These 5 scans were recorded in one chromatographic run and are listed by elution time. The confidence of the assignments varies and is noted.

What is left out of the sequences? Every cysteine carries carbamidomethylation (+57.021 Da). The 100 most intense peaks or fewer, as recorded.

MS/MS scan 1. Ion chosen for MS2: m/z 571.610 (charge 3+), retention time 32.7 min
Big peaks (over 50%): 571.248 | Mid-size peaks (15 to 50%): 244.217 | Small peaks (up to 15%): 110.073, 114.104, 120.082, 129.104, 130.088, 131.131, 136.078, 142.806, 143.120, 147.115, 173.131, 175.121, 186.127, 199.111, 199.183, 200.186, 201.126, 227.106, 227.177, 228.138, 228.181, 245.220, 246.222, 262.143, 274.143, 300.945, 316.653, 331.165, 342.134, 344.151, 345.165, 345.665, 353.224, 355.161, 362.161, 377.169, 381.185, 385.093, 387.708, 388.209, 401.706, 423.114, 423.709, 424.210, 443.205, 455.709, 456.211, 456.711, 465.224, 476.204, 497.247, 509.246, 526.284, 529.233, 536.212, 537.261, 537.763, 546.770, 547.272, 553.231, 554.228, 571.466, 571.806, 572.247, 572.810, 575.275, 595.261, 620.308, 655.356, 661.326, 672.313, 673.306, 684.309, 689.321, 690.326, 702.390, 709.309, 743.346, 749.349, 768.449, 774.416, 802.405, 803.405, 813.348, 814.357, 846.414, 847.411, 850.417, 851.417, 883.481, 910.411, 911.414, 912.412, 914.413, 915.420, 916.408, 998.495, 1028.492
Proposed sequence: SHHNVGGLPEDM[Oxidation]QFK with an M+1 precursor
Confidence in the match: confident
Modified residues: oxidation on M12 | Matched intensity: 12% | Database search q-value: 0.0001
Peak labels: y1 +K = 147.115, y5 = 684.309, y6 +E = 813.348, y7 +P = 910.411, y7^2 = 455.709, b3 +SHH = 362.161, b4 +N = 476.204, b5 +V = 575.275, b6^2 +G = 316.653, b7 +G = 689.321, b7^2 = 345.165, b8 +L = 802.405, b8^2 = 401.706, b10 +PE = 1028.492, y1-H2O = 129.104, y1-NH3 = 130.088, y5-CH4SO = 620.308, y7-CH4SO = 846.414, y7-CH4SO^2 = 423.709, b3-H2O = 344.151, a7 = 661.326, int(GGL) = 228.138, int(PED) = 342.134, imm(H) = 110.073, imm(F) = 120.082, b7^2 13C = 345.665, y7-CH4SO^2 13C = 424.210, y7^2 13C = 456.211, y7^2 13C2 = 456.711, b7 13C = 690.326, b8 13C = 803.405, y6 13C = 814.357, y7-CH4SO 13C = 847.411, y7 13C = 911.414, y7 13C2 = 912.412

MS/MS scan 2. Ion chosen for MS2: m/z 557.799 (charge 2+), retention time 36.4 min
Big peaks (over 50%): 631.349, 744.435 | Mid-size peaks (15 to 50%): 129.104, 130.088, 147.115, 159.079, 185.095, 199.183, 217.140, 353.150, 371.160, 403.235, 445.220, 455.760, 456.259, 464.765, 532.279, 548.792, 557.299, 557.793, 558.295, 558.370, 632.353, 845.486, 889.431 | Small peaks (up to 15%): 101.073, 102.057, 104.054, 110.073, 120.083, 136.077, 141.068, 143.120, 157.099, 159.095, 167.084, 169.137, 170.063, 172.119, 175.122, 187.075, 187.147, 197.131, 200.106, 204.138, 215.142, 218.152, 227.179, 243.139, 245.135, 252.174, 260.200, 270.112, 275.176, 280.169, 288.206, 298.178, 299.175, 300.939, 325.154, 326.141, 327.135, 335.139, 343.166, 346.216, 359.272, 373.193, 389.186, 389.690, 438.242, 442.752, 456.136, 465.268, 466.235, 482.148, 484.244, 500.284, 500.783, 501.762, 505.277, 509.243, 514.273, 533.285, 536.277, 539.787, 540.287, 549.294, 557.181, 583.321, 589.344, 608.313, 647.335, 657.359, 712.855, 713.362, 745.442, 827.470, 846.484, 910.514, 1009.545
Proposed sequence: DAT[Dehydrated]TIVEGAGAK
Confidence in the match: likely
Other contenders: DATT[Dehydrated]IVEGAGAK (unlikely)
Positional isomers that this scan does not fully resolve.
Peak labels (best match): y1 +K = 147.115, y2 +A = 218.152, y3 +G = 275.176, y4 +A = 346.216, y5 +G = 403.235, y6 +E = 532.279, y7 +V = 631.349, y8 +I = 744.435, y9 +T = 845.486, y10^2 +T[Dehydrated] = 464.765, y11^2 +A = 500.284, b2 +DA = 187.075, b3 +T[Dehydrated] = 270.112, b4 +T = 371.160, b5 +I = 484.244, b6 +V = 583.321, y1-H2O = 129.104, y1-NH3 = 130.088, y6-H2O = 514.273, y9-H2O = 827.470, y10-H2O = 910.514, y10-H2O^2 = 455.760, b4-H2O = 353.150, b5-H2O = 466.235, a2 = 159.079, a4 = 343.166, precursor-H2O^2 = 548.792, int(T[Dehydrated]T-CO) = 157.099, int(T[Dehydrated]T-H2O) = 167.084, int(T[Dehydrated]T) = 185.095, int(TI-CO) = 187.147, int(TI-H2O) = 197.131, int(AGA) = 200.106, int(TI) = 215.142, int(T[Dehydrated]TI-H2O) = 280.169, int(T[Dehydrated]TI) = 298.178, imm(E) = 102.057, y10-H2O^2 13C = 456.259, y10^2 13C = 465.268, y11^2 13C = 500.783, y6 13C = 533.285, precursor-H2O^2 13C = 549.294, y7 13C = 632.353, y8 13C = 745.442, y9 13C = 846.484

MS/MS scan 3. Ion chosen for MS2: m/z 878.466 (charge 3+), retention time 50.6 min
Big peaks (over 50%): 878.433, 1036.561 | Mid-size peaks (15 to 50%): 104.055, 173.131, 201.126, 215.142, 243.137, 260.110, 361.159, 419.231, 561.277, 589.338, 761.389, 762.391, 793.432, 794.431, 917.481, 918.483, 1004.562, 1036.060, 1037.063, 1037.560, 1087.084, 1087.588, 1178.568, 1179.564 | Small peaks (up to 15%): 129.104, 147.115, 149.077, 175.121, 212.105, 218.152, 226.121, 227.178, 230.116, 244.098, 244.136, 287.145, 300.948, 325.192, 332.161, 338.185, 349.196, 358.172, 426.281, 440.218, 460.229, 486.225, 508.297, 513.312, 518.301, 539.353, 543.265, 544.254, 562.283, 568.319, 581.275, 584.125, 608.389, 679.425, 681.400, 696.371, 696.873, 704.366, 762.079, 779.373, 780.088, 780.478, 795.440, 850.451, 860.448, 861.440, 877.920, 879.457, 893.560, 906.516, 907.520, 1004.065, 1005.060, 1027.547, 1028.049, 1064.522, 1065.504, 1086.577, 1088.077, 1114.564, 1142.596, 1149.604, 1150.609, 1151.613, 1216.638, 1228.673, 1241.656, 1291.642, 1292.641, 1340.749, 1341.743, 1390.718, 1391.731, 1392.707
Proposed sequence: SIMQTPQVDKIVINM[Oxidation]GVGDAVSNAK with an M+2 precursor
Confidence in the match: confident
Modified residues: oxidation on M15 | Matched intensity: 63% | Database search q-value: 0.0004
Peak labels: y1 +K = 147.115, y2 +A = 218.152, y4 +SN = 419.231, y5 +V = 518.301, y6 +A = 589.338, y7 +D = 704.366, y8 +G = 761.389, y10 +GV = 917.481, y11 +M[Oxidation] = 1064.522, y12 +N = 1178.568, y13 +I = 1291.642, y14 +V = 1390.718, y20^2 = 1036.060, y21^2 +T = 1086.577, y22^2 +Q = 1150.609, b2 +SI = 201.126, b4 +MQ = 460.229, b5 +T = 561.277, b12 = 1340.749, y1-H2O = 129.104, y12-CH4SO = 1114.564, y12-NH3^2 = 581.275, y20-CH4SO^2 = 1004.065, y20-NH3^2 = 1027.547, b5-H2O = 543.265, b5-NH3 = 544.254, a2 = 173.131, int(QT-H2O) = 212.105, int(PQ) = 226.121, int(QT) = 230.116, int(GDA) = 244.098, int(MQ) = 260.110, int(PQV) = 325.192, int(MQT) = 361.159, int(PQVD) = 440.218, int(PQVDK) = 568.319, int(PQVDKI) = 681.400, imm(M) = 104.055, b5 13C = 562.283, y8 13C = 762.391, y10 13C = 918.483, y20-CH4SO^2 13C = 1004.562, y20-CH4SO^2 13C2 = 1005.060, y20-NH3^2 13C = 1028.049, y20^2 13C = 1036.561, y20^2 13C2 = 1037.063, y20^2 13C3 = 1037.560, y21^2 13C = 1087.084, y21^2 13C2 = 1087.588, y12 13C = 1179.564, y13 13C = 1292.641, b12 13C = 1341.743, y14 13C = 1391.731

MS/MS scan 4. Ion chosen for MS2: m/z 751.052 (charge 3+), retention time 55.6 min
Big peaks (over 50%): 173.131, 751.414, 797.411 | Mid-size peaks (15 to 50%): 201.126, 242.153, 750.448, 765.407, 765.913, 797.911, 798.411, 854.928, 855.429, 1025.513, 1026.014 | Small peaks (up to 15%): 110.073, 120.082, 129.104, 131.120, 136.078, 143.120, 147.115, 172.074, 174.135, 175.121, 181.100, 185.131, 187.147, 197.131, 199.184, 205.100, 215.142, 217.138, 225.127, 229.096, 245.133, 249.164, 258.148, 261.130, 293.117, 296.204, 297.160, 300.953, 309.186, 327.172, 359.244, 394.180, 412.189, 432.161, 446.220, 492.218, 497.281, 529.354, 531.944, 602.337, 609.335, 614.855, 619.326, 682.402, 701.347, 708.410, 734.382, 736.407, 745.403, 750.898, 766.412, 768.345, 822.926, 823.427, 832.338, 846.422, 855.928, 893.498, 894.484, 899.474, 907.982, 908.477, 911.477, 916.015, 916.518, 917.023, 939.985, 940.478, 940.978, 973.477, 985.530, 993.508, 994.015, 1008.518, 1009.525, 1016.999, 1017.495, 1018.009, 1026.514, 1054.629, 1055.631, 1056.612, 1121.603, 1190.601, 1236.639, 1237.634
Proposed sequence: SLGNGIDPM[Oxidation]EVIDKYGADALR with an M+1 precursor
Confidence in the match: confident
Modified residues: oxidation on M9 | Matched intensity: 57% | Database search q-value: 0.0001
Peak labels: y1 +R = 175.121, y3 +AL = 359.244, y6 +GAD = 602.337, y7 +Y = 765.407, y8 +K = 893.498, y9 +D = 1008.518, y10 +I = 1121.603, y14^2 = 797.411, y15^2 +D = 854.928, y16^2 +I = 911.477, y17^2 +G = 939.985, y19^2 +GN = 1025.513, b2 +SL = 201.126, b3 +G = 258.148, y15-CH4SO^2 = 822.926, y15-NH3^2 = 846.422, y17-CH4SO^2 = 907.982, y19-CH4SO^2 = 993.508, y19-NH3^2 = 1016.999, b5-NH3 = 412.189, b14-H2O^2 = 734.382, a2 = 173.131, int(GN) = 172.074, int(AL) = 185.131, int(GNG) = 229.096, imm(Y) = 136.078, a2 13C = 174.135, y7 13C = 766.412, y14^2 13C = 797.911, y14^2 13C2 = 798.411, y15-CH4SO^2 13C = 823.427, y15^2 13C = 855.429, y15^2 13C2 = 855.928, y17-CH4SO^2 13C = 908.477, y17^2 13C = 940.478, y17^2 13C2 = 940.978, y19-CH4SO^2 13C = 994.015, y9 13C = 1009.525, y19-NH3^2 13C = 1017.495, y19^2 13C = 1026.014, y19^2 13C2 = 1026.514

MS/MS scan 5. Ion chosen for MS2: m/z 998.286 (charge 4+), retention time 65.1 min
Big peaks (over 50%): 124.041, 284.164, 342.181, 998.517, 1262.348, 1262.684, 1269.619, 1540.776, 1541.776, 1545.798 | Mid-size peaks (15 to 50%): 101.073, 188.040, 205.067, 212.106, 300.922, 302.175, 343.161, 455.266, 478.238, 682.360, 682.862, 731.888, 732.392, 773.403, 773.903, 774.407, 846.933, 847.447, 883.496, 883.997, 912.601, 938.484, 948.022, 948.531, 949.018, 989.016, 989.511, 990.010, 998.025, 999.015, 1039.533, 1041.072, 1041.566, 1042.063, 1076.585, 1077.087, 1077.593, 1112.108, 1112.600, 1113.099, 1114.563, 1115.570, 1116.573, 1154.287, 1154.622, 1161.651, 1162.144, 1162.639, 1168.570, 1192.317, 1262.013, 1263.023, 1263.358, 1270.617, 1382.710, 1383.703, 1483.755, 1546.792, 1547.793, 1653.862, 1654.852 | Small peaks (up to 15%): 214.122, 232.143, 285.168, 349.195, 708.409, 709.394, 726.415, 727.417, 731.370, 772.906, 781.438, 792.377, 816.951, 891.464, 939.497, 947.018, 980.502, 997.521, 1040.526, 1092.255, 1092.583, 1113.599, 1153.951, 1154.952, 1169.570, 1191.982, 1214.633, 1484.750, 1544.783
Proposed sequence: GM[Oxidation]PNLSVIRPADGNEVVAAWEQAITSTDHPTILVLTR with an M+2 precursor
Confidence in the match: likely
Other contenders: GM[Oxidation]PNLSVIRPADGN[Deamidated]EVVAAWEQAITSTDHPTILVLTR with an M+1 precursor (unlikely)
Deamidation and a 13C precursor both add about 1 Da.
Peak labels (best match): y8 = 912.601, y13^2 = 727.417, y16^2 +QAI = 883.496, y17^2 +E = 948.022, y18^2 +W = 1041.072, y19^2 +A = 1076.585, y20^2 +A = 1112.108, y21^2 +V = 1161.651, y32^3 = 1153.951, y35^3 +PNL = 1262.013, b2 +GM[Oxidation] = 205.067, imm(Q) = 101.073, y16^2 13C = 883.997, y17^2 13C = 948.531, y18^2 13C = 1041.566, y18^2 13C2 = 1042.063, y19^2 13C = 1077.087, y19^2 13C2 = 1077.593, y32^3 13C = 1154.287, y32^3 13C2 = 1154.622, y32^3 13C3 = 1154.952, y21^2 13C = 1162.144, y21^2 13C2 = 1162.639, y35^3 13C = 1262.348, y35^3 13C2 = 1262.684, y35^3 13C3 = 1263.023

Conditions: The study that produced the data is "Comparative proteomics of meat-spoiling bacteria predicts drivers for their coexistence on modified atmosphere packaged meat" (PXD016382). The sample was digested using trypsin. Mass spectrometer: Q Exactive HF-X. Fragmentation method: HCD.